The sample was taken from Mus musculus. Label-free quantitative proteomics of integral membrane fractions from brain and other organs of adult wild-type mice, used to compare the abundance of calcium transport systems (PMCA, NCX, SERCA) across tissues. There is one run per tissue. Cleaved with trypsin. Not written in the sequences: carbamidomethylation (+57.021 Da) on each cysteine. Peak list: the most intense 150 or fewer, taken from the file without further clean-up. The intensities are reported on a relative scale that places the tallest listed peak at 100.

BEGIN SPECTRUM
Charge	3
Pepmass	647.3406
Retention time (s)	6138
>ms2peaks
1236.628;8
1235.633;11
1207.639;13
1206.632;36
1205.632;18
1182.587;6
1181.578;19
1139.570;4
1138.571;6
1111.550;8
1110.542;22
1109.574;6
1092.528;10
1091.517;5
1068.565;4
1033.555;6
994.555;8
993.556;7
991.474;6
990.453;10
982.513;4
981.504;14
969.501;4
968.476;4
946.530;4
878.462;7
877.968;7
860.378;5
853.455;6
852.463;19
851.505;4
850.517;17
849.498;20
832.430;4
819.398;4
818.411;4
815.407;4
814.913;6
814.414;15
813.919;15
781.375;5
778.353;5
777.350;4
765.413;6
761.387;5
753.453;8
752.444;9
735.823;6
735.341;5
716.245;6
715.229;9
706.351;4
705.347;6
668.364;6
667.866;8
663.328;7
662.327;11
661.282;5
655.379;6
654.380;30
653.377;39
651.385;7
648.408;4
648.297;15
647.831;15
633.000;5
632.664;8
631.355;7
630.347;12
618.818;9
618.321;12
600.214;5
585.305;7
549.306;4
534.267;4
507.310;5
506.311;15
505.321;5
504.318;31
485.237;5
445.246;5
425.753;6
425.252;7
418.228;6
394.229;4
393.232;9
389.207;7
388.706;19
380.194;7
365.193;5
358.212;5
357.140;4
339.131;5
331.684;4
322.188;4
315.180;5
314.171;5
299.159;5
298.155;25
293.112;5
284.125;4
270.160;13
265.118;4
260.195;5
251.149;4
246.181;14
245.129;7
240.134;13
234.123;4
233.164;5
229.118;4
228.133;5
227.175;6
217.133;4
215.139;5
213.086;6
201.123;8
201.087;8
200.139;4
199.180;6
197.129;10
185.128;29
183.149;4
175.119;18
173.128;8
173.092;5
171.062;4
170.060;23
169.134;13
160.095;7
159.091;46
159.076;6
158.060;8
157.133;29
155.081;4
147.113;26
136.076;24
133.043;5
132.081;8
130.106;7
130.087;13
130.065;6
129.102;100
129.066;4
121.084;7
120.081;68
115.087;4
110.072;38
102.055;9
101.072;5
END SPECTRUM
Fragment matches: 175.119 [y1+], 322.188 [y2+], 506.311 [y4+], 653.377 [y5+], 752.444 [y6+], 849.498 [y7+], 425.252 [y7++], 993.556 [y9+], 1205.632 [y11+], 315.180 [b2+], 832.430 [b6+], 1091.517 [b9+], 298.155 [b2-NH3+], 357.140 [PDGS internal], 549.306 [KYEK internal], 102.055 [immonium E], 120.081 [immonium F], 136.076 [immonium Y], 159.091 [immonium W], 121.084 [immonium F M+1], 160.095 [immonium W M+1], 299.159 [b2-NH3+ M+1], 425.753 [y7++ M+1], 507.310 [y4+ M+1], 654.380 [y5+ M+1], 655.379 [y5+ M+2], 753.453 [y6+ M+1], 994.555 [y9+ M+1]
What it could be: {"WKYEKPDGSPVFIAFR": "secure"}
Mods: none
Mass error: +0.4 ppm
Intensity explained: 26%
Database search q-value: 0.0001
Neutral mass: 1939.000 Da
Stretches of unproven order: W1-K2, Y3-K5, G8-S9, I13-A14